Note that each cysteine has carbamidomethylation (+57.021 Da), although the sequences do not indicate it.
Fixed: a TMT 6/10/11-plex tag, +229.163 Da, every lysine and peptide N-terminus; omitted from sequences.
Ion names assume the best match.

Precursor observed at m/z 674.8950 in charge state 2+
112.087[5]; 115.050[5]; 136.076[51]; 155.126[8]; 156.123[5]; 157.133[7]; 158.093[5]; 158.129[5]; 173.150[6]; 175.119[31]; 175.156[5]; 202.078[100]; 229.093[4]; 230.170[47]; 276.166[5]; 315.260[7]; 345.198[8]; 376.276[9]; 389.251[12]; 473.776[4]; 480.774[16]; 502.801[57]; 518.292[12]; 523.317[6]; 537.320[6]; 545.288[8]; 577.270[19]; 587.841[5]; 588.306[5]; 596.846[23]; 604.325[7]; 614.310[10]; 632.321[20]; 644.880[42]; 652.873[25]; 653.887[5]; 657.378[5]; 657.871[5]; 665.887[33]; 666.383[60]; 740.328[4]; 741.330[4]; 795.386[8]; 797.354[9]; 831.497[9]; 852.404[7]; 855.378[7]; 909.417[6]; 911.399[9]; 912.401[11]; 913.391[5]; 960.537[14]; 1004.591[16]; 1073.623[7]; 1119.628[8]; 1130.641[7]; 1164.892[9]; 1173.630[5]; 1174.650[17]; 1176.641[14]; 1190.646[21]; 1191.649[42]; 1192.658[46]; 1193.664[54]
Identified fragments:
- Imm-R-NH3, 112.087
- y1-NH3, 158.093
- y1, 175.119
- whole tag, 230.170
- y2, 276.166
- b1, 345.198
- y3, 389.251
- b4^2, 480.774
- y6^2, 502.801
- y4, 518.292
- b5^2, 537.320
- b6^2, 587.841
- p-H2O^2, 665.887
- p-NH3^2, 666.383
- b3, 831.497
- b4, 960.537
- y6, 1004.591
- b5, 1073.623
Candidate: DKEEITR [probable]
Formula: C52[13C]8H103N13[15N]2O19 | Mass error: -0.7 ppm | Neutral mass: 1347.775 Da

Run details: Taxon: Chryseobacterium sp. P567. Sample conditions: strain: WX1; material: cells; time: 24 h; medium: doxycycline degradation medium. The proteins underwent trypsin digestion. Instrument = Orbitrap Exploris 480; fragmentation = HCD.